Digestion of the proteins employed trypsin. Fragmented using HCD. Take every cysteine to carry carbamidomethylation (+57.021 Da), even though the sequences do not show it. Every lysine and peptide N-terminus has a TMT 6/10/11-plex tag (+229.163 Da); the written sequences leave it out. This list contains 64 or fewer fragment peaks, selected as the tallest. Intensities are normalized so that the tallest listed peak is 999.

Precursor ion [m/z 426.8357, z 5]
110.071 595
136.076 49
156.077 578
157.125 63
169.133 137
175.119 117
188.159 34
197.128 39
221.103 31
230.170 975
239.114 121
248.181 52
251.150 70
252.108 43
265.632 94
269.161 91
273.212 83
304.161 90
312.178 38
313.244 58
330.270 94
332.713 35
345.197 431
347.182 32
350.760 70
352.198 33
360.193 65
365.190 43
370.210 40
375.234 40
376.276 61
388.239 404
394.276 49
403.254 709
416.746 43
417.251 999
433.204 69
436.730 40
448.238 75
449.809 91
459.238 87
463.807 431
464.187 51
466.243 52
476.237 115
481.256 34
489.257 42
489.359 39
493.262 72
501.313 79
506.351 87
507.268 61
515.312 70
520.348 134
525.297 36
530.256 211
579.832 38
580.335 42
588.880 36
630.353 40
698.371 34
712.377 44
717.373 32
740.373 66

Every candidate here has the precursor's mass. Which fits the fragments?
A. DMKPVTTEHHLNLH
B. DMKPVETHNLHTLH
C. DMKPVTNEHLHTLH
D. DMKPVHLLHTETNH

Candidate B. b and y ions matched: 6 for A, 10 for B, 8 for C and 5 for D.

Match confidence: 99%
Peak identities: {"417.25": "b3++", "230.17": "intact tag", "110.07": "Imm-H", "156.08": "y1", "345.20": "b1", "476.24": "b2", "269.16": "y2", "448.24": "a2", "515.31": "b5++", "251.15": "y2-H2O", "507.27": "y4", "466.24": "internal THNL", "365.19": "internal HNL", "489.26": "y4-H2O", "580.34": "b6++ isotope", "370.21": "y3", "630.35": "b7++", "579.83": "b6++", "352.20": "y3-H2O", "717.37": "y6-NH3"}